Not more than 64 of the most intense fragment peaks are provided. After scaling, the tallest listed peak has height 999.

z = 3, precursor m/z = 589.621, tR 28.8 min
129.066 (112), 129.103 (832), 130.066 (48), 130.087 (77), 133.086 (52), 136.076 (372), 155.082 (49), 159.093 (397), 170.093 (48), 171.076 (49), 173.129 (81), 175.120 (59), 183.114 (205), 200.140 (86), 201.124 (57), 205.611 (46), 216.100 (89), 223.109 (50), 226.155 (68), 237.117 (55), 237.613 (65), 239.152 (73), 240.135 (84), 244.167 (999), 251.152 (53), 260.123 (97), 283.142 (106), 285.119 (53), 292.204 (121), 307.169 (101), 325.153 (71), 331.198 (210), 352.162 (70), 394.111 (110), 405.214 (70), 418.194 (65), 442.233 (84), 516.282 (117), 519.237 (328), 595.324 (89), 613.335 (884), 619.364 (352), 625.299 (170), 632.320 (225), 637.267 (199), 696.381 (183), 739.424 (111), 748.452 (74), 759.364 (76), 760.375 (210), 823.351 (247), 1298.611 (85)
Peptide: RM[+15.9949]NTLQAIWMM[+15.9949]DPK (prob. 55%); or RM[+15.9949]NTLQAIWM[+15.9949]MDPK (prob. 45%)
Protein match: Heat shock protein 75 kDa, mitochondrial (TRAP1, Q12931)
Residues: 291-304
Precursor neutral mass: 1765.841 Da
Ion assignments, assuming the first: 244.17 = y2; 129.10 = y1-H2O; 159.09 = W immonium; 519.24 = b4; 823.35 = y6; 632.32 = b5; 760.38 = b6; 637.27 = y5; 696.38 = b6-CH4SO; 394.11 = int. MM[+15.9949]D; 260.12 = b4++; 442.23 = y4-CH4SO; 130.09 = y1-NH3; 226.16 = y2-H2O; 418.19 = b3

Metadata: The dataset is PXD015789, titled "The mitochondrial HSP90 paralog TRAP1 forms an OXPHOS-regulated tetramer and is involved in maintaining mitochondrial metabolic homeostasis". Sample species: Homo sapiens. Experimental condition: strain: HEK293T; material: mitochondrial lysate pull-down; treatment: bait: TRAP1 E115A/R402A (low ATPase). The protein sample was treated with trypsin for digestion. MS instrument: Q Exactive | fragmentation: HCD.